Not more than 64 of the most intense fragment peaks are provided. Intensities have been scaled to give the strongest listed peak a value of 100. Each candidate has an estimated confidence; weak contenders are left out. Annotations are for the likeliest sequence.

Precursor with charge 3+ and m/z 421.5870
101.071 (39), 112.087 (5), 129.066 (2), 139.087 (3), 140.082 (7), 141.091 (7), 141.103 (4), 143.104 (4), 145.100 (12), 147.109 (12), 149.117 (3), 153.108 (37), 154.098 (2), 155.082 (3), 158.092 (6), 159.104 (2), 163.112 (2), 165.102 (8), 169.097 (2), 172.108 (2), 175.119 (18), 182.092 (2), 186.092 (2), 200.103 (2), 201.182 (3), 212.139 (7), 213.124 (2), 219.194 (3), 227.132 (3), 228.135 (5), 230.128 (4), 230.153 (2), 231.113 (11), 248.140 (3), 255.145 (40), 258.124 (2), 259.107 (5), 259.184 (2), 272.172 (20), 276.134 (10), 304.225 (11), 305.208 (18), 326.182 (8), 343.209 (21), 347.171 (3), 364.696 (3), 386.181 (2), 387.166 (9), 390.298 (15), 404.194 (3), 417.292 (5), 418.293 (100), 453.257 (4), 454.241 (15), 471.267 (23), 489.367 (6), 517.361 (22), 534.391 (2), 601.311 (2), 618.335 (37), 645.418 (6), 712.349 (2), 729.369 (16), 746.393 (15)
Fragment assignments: {"175.119": "y1 +R", "272.172": "y2 +P", "343.209": "y3 +A", "172.108": "y3(2+)", "471.267": "y4 +Q", "618.335": "y5 +F", "746.393": "y6 +Q", "418.293": "b1 +(itraq8)-L", "517.361": "b2 +V", "645.418": "b3 +Q", "158.092": "y1-NH3", "255.145": "y2-NH3", "326.182": "y3-NH3", "453.257": "y4-H2O", "454.241": "y4-NH3", "601.311": "y5-NH3", "729.369": "y6-NH3", "390.298": "a1", "489.367": "a2", "141.103": "int(AP-CO)", "169.097": "int(AP)", "200.103": "int(QA)", "228.135": "int(VQ)", "248.140": "int(QF-CO)", "276.134": "int(QF)", "347.171": "int(FQA)", "404.194": "int(QFQ)", "101.071": "imm. Q", "112.087": "imm. R-NH3"}
Candidate: (itraq8)-LVQFQAPR
Conf.: 0.99
Elemental formula: C51[13C]7H95N16[15N]O14; Precursor mass error: -4.6 ppm; Intensity explained: 69%; Cleavages seen: 7 of 7; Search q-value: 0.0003; Observed mass: 1261.739 Da; Residues whose order the peaks leave open: none

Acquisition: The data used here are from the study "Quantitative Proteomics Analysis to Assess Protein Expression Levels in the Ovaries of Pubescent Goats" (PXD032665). This sample is of Capra hircus origin. Experimental condition: strain: Anhui white goat; material: ovary; itraq mix: prepubertal and pubertal ovaries. Protease: trypsin. Source instrument: Q Exactive HF.